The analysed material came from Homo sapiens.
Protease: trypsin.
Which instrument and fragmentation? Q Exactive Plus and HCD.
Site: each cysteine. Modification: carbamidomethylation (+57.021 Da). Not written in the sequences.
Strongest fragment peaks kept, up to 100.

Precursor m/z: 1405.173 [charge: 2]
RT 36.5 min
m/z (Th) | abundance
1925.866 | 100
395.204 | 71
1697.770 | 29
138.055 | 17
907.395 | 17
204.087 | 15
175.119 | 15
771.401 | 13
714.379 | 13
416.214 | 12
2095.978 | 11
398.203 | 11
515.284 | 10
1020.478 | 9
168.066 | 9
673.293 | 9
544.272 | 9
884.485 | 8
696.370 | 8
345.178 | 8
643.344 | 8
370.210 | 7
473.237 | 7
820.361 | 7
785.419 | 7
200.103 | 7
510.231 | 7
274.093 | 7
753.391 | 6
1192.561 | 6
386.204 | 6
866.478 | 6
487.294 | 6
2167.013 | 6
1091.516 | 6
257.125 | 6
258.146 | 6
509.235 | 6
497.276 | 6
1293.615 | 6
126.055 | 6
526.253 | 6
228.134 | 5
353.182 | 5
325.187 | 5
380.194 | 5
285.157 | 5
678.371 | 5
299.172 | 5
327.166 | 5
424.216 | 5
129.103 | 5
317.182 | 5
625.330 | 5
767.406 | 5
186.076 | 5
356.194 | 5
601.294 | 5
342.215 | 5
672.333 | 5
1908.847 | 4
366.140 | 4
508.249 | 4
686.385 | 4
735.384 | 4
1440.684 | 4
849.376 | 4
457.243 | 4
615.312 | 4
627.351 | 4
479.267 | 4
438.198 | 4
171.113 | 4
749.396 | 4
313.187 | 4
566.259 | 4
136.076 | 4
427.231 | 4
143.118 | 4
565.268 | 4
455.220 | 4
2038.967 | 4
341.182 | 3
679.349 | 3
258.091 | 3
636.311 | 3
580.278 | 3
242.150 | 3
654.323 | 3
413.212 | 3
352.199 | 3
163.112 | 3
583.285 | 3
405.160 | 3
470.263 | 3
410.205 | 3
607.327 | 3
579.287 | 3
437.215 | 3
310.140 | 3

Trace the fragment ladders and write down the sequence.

Precursor: m/z 1405.173; charge: 2+; neutral mass: 2808.331 Da.

The y-ion series, read from the C-terminus, with a start of 19.018 (water plus a proton):
y1 175.119: +156.101 = R
y3 395.204: +220.085 = maybe G + Y; order not shown
y4 510.231: +115.027 = D
y5 673.293: +163.062 = Y
y6 820.361: +147.068 = F
y7 907.395: +87.034 = S
y8 1020.478: +113.083 = L/I
y9 1091.516: +71.038 = A
y10 1192.561: +101.045 = T
y11 1293.615: +101.054 = T
y12 1440.684: +147.069 = F
y14 1697.770: +257.086 = maybe C(+57.02) + P, or E + Q; order not shown
y16 1925.866: +228.096 = maybe D + L/I, or E + V, or M + P, or N + N; order not shown
y18 2095.978: +170.112 = maybe A + V, or G + L/I; order not shown
y19 2167.013: +71.035 = A
Last y ion to MH+: 642.33 = a stretch that the mass alone does not identify

With a proton (1.007) as the starting point, the b ladder from the N-terminus reads:
b2 171.113: +170.106 = maybe A + V, or G + L/I; order not shown
b3 258.146: +87.033 = S
b5 416.214: +158.068 = maybe A + S, or G + T; order not shown
b6 515.284: +99.070 = V
b7 643.344: +128.060 = Q
b8 714.379: +71.035 = A
b9 771.401: +57.022 = G
b10 884.485: +113.084 = L/I

Combined: [170.106]S[158.068]VQAGL[228.096][257.086]FTTALSFYD[220.085]R. These steps give only the mass of each gap. L = Leu or Ile.

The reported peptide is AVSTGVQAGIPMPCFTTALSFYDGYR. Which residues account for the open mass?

AV weighs 170.106, for the gap of 170.106.
TG weighs 158.069, for the gap of 158.068.
PM weighs 228.093, for the gap of 228.096.
PC(+57.02) weighs 257.083, for the gap of 257.086.
GY weighs 220.085, for the gap of 220.085.
Whole peptide: calculated 2808.325 Da, measured 2808.331.

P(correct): 99%
Assignments: 175.12 (y1+), 395.20 (y3+), 510.23 (y4+), 673.29 (y5+), 820.36 (y6+), 907.40 (y7+), 1020.48 (y8+), 1091.52 (y9+), 1192.56 (y10+), 1293.62 (y11+), 1440.68 (y12+), 1697.77 (y14+), 849.38 (y14++), 1925.87 (y16+), 2095.98 (y18+), 2167.01 (y19+), 171.11 (b2+), 258.15 (b3+), 416.21 (b5+), 515.28 (b6+), 643.34 (b7+), 714.38 (b8+), 771.40 (b9+), 884.49 (b10+), 1908.85 (y16-NH3+), 341.18 (b4-H2O+), 398.20 (b5-H2O+), 497.28 (b6-H2O+), 625.33 (b7-H2O+), 696.37 (b8-H2O+), 753.39 (b9-H2O+), 866.48 (b10-H2O+), 143.12 (a2+), 686.39 (a8+), 200.10 (QA internal), 228.13 (VQ internal), 242.15 (AGI internal), 257.13 (QAG internal), 258.09 (PC internal), 285.16 (GVQ internal), 299.17 (VQA internal), 345.18 (VSTG internal), 356.19 (GVQA internal), 370.21 (QAGI internal), 386.20 (TGVQ internal), 405.16 (PCF internal), 136.08 (immonium Y)